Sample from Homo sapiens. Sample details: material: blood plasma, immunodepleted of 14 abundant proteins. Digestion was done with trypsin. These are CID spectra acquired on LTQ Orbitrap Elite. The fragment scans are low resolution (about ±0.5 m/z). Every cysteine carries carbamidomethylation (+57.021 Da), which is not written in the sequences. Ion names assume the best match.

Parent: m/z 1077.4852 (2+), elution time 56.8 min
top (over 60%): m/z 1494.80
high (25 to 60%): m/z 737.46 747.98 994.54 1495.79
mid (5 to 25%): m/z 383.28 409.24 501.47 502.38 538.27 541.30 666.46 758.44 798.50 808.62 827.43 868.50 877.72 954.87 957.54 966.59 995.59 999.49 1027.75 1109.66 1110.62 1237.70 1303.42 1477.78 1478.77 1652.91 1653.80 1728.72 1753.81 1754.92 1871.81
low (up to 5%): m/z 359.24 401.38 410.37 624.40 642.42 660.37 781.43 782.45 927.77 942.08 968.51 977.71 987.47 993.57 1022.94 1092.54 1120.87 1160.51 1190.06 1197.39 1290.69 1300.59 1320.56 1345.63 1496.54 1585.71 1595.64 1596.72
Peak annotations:
383.28,b4-H2O
401.38,b4
409.24,y3
410.37,y3 isotope
502.38,b5
538.27,y4
541.30,b6-H2O
642.42,b7-H2O
660.37,b7
666.46,y5
737.46,y6
747.98,y12++
798.50,y13++
808.62,y7
868.50,y15-H2O++
877.72,y15++
968.51,y17-H2O++
994.54,y8
995.59,y8 isotope
1092.54,y9-NH3
1109.66,y9
1160.51,b11
1237.70,y10
1477.78,y12-NH3
1478.77,y12-NH3 isotope
1494.80,y12
1495.79,y12 isotope
1652.91,y14
1753.81,y15
1754.92,y15 isotope
Shortlist:
1. (fo)-ATTVTGTPCQDWAAQEPHR: 80%
Precursor neutral mass: 2152.956 Da